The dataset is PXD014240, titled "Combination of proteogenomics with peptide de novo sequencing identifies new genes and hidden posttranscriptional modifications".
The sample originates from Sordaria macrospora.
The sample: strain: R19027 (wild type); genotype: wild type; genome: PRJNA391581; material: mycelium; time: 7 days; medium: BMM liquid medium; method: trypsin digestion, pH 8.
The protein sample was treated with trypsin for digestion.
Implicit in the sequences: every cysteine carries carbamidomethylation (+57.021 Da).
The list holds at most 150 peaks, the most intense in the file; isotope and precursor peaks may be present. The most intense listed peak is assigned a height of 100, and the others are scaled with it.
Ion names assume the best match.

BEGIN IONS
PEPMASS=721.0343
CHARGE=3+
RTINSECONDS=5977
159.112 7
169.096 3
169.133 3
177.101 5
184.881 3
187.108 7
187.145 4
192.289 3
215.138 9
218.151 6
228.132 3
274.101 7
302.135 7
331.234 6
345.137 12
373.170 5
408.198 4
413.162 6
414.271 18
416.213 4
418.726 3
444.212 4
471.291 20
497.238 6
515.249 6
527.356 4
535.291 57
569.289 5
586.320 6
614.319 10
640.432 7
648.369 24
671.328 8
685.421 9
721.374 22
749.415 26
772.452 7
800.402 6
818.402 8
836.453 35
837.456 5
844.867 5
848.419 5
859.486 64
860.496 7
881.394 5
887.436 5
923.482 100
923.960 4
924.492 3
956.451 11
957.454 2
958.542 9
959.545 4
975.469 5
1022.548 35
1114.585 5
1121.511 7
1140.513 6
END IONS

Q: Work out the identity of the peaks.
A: y2 (218.151), y3 (331.234), y5 (535.291), y6 (648.369), y7 (749.415), y8 (836.453), y8 2+ (418.726), y9 (923.482), y10 (1022.548), b2 (187.108), b3 (302.135), b4 (373.170), b5 (444.212), b7 (614.319), b8 (671.328), b9 (818.402), y4-CH4SO (414.271), y5-CH4SO (471.291), y7-CH4SO (685.421), y8-CH4SO (772.452), y9-CH4SO (859.486), b2-H2O (169.096), b9-H2O (800.402), b10-H2O (887.436), b12-H2O (1121.511), a2 (159.112), a5 (416.213), a7 (586.320), internal TL-CO (187.145), internal TL (215.138), internal GLG (228.132), internal SDA (274.101), internal SDAA (345.137), y8 M+1 (837.456), y9-CH4SO M+1 (860.496), y9 M+1 (924.492)

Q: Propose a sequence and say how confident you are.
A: VSDAAGLGFSSFVSSTLGM(+15.99)LAK (near certain, 99%)

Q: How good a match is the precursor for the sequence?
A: Error in ppm: +1.8 (calculated m/z 721.0330).